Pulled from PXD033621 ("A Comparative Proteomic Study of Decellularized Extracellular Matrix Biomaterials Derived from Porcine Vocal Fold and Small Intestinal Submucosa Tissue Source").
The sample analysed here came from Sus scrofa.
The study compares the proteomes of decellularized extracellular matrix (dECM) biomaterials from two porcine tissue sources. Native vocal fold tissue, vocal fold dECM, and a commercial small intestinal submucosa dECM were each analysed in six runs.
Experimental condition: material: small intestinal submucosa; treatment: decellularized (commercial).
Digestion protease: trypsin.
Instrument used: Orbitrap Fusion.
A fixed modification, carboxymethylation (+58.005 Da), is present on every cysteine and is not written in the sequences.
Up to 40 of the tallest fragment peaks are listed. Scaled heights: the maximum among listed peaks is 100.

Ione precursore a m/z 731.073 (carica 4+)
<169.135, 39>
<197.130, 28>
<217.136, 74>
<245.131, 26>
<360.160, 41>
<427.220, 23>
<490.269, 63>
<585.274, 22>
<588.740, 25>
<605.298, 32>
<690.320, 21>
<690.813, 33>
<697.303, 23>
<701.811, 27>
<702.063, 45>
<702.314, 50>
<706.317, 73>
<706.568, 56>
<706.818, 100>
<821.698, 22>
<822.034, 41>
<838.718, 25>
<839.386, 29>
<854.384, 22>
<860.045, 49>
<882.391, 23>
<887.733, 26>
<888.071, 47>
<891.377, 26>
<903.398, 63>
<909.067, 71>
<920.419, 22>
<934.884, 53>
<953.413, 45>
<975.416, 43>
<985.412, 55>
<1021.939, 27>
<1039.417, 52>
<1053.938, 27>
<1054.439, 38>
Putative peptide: VPFDAATLHTSTAM[Dioxidation]AAQHGM[Oxidation]DDDGTGQK, 0.35
Neutral mass: 2920.263 Da
What each peak is: 169.135 = a2; 197.130 = b2; 360.160 = int(PFD); 490.269 = y5; 588.740 = y11 2+; 605.298 = y6; 702.314 = y7-H2O; 706.317 = y27 4+; 706.568 = y27 4+ isotope; 706.818 = y27 4+ 2nd isotope; 821.698 = y24 3+; 822.034 = y24 3+ isotope; 860.045 = y25 3+; 891.377 = y17 2+; 909.067 = y26 3+; 934.884 = y18 2+; 953.413 = y19-CH4SO 2+; 975.416 = y10-CH4SO; 985.412 = y19 2+; 1021.939 = y20-CH4SO 2+; 1039.417 = y10; 1053.938 = y20 2+; 1054.439 = y20 2+ isotope